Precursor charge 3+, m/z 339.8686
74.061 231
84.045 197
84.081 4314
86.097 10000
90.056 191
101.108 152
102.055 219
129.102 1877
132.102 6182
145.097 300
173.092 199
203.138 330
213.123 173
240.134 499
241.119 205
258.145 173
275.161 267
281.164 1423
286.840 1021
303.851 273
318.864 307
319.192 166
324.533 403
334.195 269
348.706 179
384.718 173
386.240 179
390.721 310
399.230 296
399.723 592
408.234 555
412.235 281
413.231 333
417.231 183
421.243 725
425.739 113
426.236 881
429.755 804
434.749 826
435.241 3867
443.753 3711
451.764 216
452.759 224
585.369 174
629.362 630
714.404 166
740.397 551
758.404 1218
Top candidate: KEKAKETAL
Estimated probability: 95%
Mods: none
Chemical formula: C44H80N12O15
Intensity explained: 76%
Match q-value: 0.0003
Protein: PRELI domain-containing protein 1, mitochondrial (PRELID1, Q9Y255)
Species: Homo sapiens
Neutral mass: 1016.584 Da
Assignments:
imm. T 74.061
imm. E-18 84.045
imm. K-17 84.081
imm. L/I 86.097
a_1 101.108
imm. E 102.055
y_1 132.102
int(TA-28) 145.097
int(TA) 173.092
y_2 203.138
b_2-18 240.134
b_2-17 241.119
b_2 258.145
y_5^2+ 281.164
parent-17^3+ 334.195
b_6-18^2+ 348.706
b_3 386.240
b_7-18^2+ 399.230
b_7-17^2+ 399.723
b_7^2+ 408.234
b_8-18^2+ 434.749
b_8-17^2+ 435.241
b_8^2+ 443.753
b_5 585.369
b_6 714.404

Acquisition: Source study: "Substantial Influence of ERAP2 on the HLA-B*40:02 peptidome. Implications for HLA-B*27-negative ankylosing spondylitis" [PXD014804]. The sample was taken from Homo sapiens. Conditions of this sample: strain: HMy2.C1R transfected with HLA-B*40:02; material: B lymphoblastoid cells; extract: HLA class I-bound peptides (W6/32 immunoaffinity, acid elution). Digestion enzyme: none used. The mass spectrometer used was Q Exactive, with HCD as the fragmentation method.